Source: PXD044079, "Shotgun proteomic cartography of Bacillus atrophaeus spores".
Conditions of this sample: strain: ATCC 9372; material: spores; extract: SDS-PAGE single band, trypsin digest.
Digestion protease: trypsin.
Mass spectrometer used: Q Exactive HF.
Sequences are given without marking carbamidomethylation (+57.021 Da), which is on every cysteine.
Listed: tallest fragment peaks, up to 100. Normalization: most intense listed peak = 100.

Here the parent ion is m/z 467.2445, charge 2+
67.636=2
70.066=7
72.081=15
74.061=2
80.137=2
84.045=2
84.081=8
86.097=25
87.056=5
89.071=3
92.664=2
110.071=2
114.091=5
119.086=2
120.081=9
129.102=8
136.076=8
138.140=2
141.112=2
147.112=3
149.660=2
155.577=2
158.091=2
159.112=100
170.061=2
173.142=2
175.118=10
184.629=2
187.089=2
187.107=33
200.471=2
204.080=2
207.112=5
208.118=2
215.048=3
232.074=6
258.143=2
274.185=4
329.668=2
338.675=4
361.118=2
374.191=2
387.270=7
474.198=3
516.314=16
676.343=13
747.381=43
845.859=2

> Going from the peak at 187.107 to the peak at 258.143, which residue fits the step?
Subtraction gives 71.036, which matches the residue mass of alanine (A) (71.037).

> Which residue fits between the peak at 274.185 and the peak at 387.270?
Gap: 113.085 | Match: leucine or isoleucine (L/I) | Residue mass: 113.084

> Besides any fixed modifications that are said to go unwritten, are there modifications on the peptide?
Negative.

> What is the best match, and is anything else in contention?
- SVACELVR [very high]

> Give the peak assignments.
mz,ion
175.118,y1
274.185,y2
387.270,y3
516.314,y4
676.343,y5
338.675,y5 2+
747.381,y6
374.191,y6 2+
187.107,b2
258.143,b3
158.091,y1-NH3
329.668,y5-H2O 2+
159.112,a2
204.080,internal AC-CO
232.074,internal AC
361.118,internal ACE
474.198,internal ACEL
72.081,imm V
84.045,imm E-H2O
86.097,imm L/I

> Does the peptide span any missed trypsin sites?
No missed cleavages.

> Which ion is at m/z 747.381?
Ion: y6. m/z: 747.381. Corresponds to the last 6 residues (ACELVR), charge 1+.